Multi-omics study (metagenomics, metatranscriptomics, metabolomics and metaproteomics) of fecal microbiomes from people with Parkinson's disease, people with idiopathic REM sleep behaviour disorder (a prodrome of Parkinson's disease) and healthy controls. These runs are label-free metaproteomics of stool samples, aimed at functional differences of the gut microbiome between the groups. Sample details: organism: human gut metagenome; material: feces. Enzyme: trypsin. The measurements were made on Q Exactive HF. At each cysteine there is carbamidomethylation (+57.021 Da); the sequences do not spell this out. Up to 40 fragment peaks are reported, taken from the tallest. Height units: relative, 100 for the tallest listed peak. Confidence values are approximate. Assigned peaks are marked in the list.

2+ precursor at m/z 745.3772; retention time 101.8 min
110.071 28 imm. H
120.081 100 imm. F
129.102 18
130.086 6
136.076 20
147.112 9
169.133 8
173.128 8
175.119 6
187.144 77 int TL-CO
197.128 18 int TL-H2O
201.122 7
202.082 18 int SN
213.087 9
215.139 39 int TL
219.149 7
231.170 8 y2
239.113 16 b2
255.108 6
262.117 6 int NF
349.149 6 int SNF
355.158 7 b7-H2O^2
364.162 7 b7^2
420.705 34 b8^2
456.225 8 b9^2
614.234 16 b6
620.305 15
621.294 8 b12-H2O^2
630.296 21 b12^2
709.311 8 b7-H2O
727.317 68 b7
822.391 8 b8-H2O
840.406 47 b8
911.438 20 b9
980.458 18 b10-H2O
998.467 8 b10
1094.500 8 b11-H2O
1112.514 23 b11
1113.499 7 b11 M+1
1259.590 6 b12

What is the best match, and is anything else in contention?
HTCGGTLIASNFVL
Probability correct: 0.99
Also possible: none in contention

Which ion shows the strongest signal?
m/z 120.081 is due to imm. F, that is, the immonium ion of phenylalanine.

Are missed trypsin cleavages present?
None.